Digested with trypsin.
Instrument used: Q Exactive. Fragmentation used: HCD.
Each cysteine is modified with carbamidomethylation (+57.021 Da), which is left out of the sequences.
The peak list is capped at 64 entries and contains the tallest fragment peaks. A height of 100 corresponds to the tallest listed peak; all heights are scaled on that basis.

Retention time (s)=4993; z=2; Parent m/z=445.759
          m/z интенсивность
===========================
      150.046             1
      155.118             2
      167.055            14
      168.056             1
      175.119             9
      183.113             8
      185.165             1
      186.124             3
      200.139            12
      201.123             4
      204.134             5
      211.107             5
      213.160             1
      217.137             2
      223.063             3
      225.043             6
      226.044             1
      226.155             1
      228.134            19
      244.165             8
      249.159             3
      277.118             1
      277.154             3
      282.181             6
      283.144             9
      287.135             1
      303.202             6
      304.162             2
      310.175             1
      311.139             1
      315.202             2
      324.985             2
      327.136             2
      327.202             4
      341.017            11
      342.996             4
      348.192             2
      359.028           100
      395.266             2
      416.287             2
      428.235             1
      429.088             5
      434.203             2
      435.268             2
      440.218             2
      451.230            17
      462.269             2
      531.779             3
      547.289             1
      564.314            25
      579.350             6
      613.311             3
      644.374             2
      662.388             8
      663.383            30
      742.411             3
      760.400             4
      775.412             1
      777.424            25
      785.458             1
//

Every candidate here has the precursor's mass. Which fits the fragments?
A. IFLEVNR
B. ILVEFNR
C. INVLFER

Option C, INVLFER.

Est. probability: 99%
Assigned peaks: y1 (175.119), y2 (304.162), y3 (451.230), y4 (564.314), y5 (663.383), y6 (777.424), b2 (228.134), b3 (327.202), y2-NH3 (287.135), y3-NH3 (434.203), y4-NH3 (547.289), y6-NH3 (760.400), b2-NH3 (211.107), b3-NH3 (310.175), a2 (200.139)